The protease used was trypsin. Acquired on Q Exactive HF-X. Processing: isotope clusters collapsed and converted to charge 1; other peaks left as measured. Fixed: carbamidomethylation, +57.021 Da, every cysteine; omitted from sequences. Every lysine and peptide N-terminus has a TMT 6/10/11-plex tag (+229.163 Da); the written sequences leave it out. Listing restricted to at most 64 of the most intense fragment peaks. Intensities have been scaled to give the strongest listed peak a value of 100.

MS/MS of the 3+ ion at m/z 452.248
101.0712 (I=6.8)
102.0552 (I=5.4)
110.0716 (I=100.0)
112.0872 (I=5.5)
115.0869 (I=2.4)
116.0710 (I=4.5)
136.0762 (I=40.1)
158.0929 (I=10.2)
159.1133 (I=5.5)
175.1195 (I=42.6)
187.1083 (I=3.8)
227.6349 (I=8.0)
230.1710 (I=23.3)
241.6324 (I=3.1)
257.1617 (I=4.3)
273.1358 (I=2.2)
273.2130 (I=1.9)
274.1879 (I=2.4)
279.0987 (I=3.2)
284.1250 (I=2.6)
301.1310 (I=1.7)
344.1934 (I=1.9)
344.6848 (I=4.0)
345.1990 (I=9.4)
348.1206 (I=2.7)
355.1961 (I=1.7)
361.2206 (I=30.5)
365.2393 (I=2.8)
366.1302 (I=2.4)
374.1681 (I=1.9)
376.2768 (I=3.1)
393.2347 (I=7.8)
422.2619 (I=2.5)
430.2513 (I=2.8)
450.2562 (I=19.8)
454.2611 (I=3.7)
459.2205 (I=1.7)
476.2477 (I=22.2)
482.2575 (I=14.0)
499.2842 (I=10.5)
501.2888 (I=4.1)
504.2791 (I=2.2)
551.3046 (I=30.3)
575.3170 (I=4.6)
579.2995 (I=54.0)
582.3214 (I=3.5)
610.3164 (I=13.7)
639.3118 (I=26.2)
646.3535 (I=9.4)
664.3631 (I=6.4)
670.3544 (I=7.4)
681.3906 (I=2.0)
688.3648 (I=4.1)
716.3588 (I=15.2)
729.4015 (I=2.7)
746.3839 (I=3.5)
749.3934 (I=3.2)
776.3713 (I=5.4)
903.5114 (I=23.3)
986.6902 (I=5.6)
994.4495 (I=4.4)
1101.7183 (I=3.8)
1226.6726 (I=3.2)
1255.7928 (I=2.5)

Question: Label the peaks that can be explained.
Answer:
y1 +R: 175.12
y4 +LSE: 504.28
y5 +A: 575.32
y6 +A: 646.35
b1 +D: 345.20
b2 +H: 482.26
b2(2+): 241.63
b3 +Q: 610.32
b4(2+) +V: 355.20
y1-17: 158.09
y3-17: 374.17
a2: 454.26
a3: 582.32
imm(Q): 101.07
imm(E): 102.06
imm(H): 110.07
imm(R-17): 112.09
whole tag: 230.17

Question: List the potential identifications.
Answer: DHQVAALSER [almost certain]

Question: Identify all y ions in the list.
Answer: y1, y4, y5 and y6.

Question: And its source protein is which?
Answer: E3 ubiquitin-protein ligase Midline-1 (MID1, O15344), residues 206 to 215.

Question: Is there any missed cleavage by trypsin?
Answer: Missed sites: 0.

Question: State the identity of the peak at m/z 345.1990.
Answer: The identity of the m/z 345.1990 peak is b1: the first residue (D), charge 1+.